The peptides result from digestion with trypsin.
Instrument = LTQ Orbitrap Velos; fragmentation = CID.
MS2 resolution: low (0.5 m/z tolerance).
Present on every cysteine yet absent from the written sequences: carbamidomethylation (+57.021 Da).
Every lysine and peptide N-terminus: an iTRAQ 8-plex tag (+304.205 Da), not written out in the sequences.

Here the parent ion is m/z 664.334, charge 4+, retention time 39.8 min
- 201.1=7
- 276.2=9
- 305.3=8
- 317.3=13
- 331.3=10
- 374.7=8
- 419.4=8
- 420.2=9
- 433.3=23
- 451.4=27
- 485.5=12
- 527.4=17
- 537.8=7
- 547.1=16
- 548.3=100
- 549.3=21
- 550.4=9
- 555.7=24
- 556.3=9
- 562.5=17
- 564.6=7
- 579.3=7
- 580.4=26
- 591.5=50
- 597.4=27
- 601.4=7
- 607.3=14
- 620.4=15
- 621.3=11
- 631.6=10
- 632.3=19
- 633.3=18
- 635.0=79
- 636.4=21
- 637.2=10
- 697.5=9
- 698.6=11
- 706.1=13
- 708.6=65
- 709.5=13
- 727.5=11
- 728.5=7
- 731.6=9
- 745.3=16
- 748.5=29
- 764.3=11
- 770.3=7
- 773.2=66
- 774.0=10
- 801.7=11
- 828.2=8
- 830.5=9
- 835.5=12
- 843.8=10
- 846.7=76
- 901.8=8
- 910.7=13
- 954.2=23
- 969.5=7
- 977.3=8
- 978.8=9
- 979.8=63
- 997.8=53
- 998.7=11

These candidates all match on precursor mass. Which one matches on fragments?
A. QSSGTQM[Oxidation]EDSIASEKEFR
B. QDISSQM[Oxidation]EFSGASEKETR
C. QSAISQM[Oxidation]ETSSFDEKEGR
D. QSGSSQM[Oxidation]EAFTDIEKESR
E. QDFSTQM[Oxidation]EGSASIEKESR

Pick B, QDISSQM[Oxidation]EFSGASEKETR.

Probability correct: 0.99
Explained peaks: 548.3 = b2 | 635.0 = y9²⁺ | 846.7 = y12²⁺ | 773.2 = y11²⁺ | 708.6 = y10²⁺ | 997.8 = y15²⁺ | 591.5 = y8²⁺ | 748.5 = b4 | 433.3 = b1 | 954.2 = y14²⁺ | 549.3 = b2 isotope | 527.4 = y6²⁺ | 910.7 = y13²⁺ | 835.5 = b5 | 801.7 = b12²⁺ | 276.2 = y2 | 419.4 = y4²⁺ | 564.6 = y12³⁺